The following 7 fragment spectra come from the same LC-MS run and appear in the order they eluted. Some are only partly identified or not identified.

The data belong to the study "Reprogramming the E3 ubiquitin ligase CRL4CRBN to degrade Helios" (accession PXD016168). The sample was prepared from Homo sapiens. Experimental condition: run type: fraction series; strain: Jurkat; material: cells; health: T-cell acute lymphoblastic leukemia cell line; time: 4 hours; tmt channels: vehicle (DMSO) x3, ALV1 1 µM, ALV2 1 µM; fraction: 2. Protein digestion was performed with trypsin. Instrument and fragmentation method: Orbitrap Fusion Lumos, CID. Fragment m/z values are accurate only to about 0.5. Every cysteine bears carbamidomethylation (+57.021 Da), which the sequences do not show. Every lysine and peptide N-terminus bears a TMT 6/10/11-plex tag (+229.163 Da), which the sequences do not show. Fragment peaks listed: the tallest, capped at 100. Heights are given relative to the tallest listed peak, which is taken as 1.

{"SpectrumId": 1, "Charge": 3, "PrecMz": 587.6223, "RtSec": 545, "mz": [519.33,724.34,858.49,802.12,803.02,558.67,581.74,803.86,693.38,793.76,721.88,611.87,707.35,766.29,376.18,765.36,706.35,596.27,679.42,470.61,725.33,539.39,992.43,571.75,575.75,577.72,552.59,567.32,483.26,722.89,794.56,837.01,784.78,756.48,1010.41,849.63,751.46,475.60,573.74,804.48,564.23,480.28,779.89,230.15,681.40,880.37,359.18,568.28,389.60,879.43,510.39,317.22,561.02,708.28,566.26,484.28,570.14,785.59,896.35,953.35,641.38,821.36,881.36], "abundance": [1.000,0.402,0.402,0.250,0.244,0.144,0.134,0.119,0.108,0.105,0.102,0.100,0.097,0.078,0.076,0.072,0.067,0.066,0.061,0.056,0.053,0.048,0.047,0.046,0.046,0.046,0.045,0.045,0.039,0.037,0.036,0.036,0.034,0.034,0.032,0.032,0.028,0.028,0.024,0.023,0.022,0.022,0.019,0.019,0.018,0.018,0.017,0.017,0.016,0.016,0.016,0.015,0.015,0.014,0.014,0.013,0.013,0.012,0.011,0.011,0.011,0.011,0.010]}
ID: unidentified

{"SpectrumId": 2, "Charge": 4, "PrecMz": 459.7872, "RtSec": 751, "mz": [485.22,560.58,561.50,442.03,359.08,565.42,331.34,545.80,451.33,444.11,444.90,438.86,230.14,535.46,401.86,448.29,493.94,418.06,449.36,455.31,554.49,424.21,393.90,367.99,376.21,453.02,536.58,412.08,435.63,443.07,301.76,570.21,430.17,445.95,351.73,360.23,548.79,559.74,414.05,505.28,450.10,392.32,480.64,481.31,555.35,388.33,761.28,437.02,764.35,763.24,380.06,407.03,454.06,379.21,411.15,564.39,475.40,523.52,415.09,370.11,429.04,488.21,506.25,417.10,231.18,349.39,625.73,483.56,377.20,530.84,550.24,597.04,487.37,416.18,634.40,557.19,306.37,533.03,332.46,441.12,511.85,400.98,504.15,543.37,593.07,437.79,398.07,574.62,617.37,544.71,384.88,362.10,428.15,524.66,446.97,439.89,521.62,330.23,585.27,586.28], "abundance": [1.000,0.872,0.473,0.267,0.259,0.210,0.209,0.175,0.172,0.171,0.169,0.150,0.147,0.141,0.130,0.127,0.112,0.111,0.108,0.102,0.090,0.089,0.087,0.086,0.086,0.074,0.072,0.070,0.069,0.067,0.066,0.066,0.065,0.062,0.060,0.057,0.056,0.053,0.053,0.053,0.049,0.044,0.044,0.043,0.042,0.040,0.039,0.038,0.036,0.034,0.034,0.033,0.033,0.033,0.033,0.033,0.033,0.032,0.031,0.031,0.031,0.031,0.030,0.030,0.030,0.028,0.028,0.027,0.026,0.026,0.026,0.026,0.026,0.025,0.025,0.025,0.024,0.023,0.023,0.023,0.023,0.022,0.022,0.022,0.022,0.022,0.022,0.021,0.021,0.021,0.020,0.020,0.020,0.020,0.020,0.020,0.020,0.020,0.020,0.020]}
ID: not identified

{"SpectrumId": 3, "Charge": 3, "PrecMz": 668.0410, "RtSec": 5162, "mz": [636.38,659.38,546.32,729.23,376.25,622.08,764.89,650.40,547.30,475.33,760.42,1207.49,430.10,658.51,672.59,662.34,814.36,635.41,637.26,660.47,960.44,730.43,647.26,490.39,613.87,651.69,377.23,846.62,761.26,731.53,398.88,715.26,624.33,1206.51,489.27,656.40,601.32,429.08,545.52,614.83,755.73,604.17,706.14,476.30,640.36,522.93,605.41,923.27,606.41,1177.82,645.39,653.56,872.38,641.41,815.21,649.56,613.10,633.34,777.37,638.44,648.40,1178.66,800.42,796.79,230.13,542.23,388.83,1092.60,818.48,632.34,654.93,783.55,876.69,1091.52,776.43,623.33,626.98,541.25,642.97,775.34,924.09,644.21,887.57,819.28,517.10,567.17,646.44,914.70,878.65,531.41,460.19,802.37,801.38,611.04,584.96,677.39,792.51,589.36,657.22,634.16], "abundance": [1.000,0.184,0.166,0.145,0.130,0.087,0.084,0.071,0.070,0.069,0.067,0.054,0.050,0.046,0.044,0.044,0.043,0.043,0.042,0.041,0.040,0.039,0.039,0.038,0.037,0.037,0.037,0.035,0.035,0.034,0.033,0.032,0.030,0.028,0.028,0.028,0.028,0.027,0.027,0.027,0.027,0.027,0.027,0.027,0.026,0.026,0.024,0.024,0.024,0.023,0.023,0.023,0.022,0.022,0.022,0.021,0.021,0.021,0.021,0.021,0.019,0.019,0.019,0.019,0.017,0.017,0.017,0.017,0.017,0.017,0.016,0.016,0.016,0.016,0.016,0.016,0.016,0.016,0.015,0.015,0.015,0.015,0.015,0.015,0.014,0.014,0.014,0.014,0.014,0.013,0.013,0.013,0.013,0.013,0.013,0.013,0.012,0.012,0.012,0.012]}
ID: no reliable match

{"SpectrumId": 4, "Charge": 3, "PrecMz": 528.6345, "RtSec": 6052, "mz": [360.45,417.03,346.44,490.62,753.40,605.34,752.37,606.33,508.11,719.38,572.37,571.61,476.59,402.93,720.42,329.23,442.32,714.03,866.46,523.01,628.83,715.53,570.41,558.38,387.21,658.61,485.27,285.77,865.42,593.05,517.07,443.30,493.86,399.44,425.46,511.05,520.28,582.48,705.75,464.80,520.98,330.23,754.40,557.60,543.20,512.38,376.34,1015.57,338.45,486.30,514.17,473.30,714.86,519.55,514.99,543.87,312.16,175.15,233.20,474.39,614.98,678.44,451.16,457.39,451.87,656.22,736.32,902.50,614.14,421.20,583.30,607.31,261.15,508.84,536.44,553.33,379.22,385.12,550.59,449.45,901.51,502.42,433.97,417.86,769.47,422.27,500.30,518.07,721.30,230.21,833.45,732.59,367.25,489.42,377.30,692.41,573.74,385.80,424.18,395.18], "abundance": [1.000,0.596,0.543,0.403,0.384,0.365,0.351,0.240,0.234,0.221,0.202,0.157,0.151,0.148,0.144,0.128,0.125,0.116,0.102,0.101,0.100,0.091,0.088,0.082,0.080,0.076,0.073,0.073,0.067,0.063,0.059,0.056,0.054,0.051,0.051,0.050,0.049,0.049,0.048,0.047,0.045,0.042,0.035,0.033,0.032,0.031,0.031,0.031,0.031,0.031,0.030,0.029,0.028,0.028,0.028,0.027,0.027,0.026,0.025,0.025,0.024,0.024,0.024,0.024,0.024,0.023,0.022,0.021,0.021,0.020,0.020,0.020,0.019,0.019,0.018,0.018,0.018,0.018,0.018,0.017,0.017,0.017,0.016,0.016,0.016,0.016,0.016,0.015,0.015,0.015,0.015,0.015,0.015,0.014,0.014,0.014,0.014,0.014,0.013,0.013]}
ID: unknown

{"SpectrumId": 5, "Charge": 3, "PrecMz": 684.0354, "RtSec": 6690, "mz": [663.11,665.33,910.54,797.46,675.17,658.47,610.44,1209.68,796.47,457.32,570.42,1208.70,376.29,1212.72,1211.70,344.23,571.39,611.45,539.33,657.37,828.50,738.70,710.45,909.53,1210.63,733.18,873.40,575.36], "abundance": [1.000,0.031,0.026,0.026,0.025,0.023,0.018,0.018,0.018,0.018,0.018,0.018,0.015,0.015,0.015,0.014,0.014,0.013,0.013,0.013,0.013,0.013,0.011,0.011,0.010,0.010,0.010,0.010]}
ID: unknown

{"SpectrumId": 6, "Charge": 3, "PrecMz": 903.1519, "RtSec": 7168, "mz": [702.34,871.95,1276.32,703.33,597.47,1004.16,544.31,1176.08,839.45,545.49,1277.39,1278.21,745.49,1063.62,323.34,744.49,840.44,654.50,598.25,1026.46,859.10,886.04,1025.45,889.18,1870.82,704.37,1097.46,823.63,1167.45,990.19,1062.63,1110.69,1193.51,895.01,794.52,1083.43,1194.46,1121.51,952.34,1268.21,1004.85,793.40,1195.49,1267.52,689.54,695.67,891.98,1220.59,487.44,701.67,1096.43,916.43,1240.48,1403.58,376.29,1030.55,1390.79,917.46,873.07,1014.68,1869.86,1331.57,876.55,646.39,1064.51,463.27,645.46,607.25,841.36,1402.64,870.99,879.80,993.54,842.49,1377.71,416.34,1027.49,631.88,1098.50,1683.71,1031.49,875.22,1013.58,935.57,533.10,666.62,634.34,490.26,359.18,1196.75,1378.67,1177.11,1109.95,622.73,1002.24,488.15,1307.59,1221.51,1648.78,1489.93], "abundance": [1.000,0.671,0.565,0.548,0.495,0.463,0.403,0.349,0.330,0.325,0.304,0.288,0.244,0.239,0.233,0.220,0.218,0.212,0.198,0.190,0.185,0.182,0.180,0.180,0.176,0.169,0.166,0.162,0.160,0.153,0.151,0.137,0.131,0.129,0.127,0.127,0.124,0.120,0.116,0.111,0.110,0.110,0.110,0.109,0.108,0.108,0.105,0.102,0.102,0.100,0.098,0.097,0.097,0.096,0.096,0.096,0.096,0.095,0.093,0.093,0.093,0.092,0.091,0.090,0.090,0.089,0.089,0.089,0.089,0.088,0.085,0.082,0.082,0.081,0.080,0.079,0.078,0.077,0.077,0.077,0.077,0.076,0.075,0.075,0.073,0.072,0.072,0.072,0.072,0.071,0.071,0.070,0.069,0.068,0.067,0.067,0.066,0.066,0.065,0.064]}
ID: EMGSATSVAGVVNGESLEDIRK
Match probability: 80%
Fragment matches:
b9 1063.62
y3++ 323.34
y12++ 794.52
y10++ 695.67
y1 376.29
b9 isotope 1064.51
y3 645.46
b4 634.34
b2 490.26
b1 359.18
y20++ 1109.95
y17++ 1002.24
b14 1489.93

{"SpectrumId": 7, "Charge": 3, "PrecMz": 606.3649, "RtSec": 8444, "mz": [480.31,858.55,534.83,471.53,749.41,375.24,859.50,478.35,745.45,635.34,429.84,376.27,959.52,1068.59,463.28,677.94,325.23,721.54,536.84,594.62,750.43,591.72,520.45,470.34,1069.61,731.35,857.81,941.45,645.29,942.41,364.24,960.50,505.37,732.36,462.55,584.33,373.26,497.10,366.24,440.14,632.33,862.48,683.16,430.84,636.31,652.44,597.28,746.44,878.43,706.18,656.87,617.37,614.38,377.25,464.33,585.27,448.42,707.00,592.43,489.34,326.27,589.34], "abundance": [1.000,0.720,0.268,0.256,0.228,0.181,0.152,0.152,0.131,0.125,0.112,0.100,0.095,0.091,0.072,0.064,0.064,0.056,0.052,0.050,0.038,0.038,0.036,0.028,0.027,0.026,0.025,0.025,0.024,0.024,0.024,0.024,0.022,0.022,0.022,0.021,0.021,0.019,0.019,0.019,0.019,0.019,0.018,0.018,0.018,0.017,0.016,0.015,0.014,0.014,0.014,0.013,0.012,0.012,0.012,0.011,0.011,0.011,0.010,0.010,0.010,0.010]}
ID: unassigned